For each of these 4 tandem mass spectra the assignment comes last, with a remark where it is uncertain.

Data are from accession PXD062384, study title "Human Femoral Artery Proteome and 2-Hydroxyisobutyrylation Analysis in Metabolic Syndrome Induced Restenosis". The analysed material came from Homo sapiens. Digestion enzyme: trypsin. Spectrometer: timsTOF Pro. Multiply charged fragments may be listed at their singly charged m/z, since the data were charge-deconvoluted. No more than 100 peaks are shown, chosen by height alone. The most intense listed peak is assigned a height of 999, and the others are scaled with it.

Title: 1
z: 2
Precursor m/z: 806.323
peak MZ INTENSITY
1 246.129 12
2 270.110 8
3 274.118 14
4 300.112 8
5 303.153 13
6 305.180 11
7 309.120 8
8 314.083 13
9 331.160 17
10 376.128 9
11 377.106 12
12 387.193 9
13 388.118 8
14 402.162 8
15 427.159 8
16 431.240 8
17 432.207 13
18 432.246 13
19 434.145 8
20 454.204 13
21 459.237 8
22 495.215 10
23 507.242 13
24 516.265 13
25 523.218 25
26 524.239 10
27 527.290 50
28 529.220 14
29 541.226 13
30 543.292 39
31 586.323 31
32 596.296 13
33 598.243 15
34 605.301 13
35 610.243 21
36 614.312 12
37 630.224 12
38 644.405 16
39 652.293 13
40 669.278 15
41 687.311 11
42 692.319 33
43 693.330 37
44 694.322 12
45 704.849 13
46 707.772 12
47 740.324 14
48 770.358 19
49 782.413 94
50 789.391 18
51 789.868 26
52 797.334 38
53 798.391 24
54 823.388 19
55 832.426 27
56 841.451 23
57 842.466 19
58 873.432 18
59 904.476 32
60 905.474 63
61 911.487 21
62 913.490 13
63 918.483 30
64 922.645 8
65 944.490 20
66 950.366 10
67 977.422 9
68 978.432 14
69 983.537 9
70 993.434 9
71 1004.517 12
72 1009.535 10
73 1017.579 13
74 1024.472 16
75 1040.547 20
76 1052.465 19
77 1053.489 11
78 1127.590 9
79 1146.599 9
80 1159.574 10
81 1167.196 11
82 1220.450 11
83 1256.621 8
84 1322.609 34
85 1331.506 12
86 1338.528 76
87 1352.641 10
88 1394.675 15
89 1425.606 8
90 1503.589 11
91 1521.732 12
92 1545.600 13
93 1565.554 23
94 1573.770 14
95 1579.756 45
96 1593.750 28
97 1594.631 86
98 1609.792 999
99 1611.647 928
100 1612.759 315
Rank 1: no confident match

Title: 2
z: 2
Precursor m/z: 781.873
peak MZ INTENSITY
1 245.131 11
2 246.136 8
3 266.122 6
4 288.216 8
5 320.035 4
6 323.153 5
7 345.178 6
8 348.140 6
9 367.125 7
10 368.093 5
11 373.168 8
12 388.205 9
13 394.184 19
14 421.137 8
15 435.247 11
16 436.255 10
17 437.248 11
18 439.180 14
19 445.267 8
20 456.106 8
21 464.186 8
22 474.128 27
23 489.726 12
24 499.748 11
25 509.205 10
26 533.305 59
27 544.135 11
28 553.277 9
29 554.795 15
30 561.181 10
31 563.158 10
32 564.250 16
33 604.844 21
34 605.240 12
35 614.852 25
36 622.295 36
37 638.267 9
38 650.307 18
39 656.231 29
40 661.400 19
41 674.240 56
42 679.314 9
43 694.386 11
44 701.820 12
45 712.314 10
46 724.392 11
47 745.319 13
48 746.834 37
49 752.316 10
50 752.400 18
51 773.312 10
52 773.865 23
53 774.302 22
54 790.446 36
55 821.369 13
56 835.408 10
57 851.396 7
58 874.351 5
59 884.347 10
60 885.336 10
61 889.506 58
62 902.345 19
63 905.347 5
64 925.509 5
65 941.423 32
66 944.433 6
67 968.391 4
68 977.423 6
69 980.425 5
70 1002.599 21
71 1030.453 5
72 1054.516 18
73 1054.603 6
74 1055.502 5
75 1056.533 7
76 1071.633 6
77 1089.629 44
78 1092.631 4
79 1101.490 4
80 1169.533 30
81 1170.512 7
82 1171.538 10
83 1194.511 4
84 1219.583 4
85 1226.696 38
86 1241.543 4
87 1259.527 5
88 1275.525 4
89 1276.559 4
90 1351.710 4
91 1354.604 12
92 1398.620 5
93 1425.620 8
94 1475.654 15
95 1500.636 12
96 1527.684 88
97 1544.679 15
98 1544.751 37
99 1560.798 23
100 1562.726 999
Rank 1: C(cys)NHSLVEKPFAAK (prob. 85%)
PTMs: cysteinylation on C1; Formula: C67H107N19O20S2; Matched intensity: 22%; Cleavages seen: 8 of 12
Peak labels:
mz,ion
533.305,y5+
661.400,y6+
790.446,y7+
889.506,y8+
445.267,y8++
1002.599,y9+
1089.629,y10+
1226.696,y11+
474.128,b3+
674.240,b5+
773.312,b6+
902.345,b7+
1030.453,b8+
564.250,b9++
1071.633,y10-H2O+
604.844,y11-H2O++
320.035,b2-NH3+
456.106,b3-H2O+
544.135,b4-NH3+
656.231,b5-H2O+
884.347,b7-H2O+
885.336,b7-NH3+
1398.620,b12-H2O+
874.351,a7+
437.248,int. HSLV

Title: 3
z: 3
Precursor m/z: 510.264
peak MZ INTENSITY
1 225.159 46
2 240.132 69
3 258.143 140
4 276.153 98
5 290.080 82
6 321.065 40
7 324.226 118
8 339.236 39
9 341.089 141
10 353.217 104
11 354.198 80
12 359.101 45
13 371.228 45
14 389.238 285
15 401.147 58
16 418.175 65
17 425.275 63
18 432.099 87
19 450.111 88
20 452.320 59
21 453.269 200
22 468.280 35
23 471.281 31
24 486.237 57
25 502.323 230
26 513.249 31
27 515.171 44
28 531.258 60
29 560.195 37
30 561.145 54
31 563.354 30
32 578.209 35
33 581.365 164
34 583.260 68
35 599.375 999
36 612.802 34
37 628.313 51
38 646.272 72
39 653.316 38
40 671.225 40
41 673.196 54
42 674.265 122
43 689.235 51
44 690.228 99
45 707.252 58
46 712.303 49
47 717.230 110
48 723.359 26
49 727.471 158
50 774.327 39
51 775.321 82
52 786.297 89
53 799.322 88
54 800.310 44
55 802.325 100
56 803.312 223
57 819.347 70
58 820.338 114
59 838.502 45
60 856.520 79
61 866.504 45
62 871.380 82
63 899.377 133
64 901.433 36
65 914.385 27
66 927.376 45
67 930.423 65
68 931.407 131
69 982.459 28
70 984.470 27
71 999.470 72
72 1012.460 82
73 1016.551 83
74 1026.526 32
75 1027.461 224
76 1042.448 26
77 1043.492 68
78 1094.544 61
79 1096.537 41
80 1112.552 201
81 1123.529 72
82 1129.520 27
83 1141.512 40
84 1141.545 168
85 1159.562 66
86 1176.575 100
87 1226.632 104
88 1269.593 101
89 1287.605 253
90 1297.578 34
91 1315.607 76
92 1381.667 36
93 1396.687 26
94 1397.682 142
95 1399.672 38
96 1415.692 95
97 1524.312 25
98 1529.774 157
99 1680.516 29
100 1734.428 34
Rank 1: LKE(-h2o)C(cam)C(cam)EKPLLEK (prob. 80%) or LKEC(cam)C(cam)E(-h2o)KPLLEK (prob. 10%)
Positional isomers that this scan does not fully resolve.
Peak labels, assuming the first:
mz,ion
276.153,y2+
389.238,y3+
502.323,y4+
599.375,y5+
727.471,y6+
856.520,y7+
1016.551,y8+
1176.575,y9+
1287.605,y10+
1415.692,y11+
353.217,b3+
513.249,b4+
802.325,b6+
930.423,b7+
1027.461,b8+
258.143,y2-H2O+
371.228,y3-H2O+
581.365,y5-H2O+
838.502,y7-H2O+
1159.562,y9-NH3+
1269.593,y10-H2O+
1397.682,y11-H2O+
225.159,b2-NH3+
1123.529,b9-NH3+
774.327,a6+
999.470,a8+
240.132,int. KE(-h2o)
290.080,int. C(cam)E
324.226,int. PLL
339.236,int. KPL
418.175,int. C(cam)EK
432.099,int. E(-h2o)C(cam)C(cam)
450.111,int. C(cam)C(cam)E
452.320,int. KPLL
453.269,int. PLLE
468.280,int. EKPL
560.195,int. KE(-h2o)C(cam)C(cam)
561.145,int. E(-h2o)C(cam)C(cam)E
578.209,int. C(cam)C(cam)EK

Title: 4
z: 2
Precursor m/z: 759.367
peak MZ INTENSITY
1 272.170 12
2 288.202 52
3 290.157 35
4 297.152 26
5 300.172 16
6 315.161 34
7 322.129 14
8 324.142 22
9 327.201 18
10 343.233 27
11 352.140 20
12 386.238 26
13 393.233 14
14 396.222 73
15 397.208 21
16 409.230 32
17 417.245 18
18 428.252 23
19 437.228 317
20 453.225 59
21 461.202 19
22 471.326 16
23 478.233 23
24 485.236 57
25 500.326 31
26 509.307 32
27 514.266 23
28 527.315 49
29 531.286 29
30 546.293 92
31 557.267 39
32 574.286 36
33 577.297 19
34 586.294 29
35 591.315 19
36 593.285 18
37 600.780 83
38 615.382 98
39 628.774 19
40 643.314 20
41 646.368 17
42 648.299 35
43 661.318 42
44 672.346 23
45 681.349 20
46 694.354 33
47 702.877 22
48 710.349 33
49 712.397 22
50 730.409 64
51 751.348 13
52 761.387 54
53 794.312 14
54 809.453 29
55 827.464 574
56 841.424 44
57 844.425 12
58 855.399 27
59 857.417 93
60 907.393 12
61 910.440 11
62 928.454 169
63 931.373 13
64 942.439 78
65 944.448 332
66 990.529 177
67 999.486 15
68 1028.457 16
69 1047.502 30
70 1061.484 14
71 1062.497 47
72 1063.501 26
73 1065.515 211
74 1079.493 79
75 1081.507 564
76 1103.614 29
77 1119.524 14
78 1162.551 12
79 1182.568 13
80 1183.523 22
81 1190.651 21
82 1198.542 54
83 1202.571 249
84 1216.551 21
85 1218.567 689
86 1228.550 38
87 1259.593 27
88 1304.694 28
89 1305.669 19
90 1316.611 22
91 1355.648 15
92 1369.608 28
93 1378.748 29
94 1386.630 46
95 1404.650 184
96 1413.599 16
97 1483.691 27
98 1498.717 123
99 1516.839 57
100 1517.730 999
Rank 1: unidentified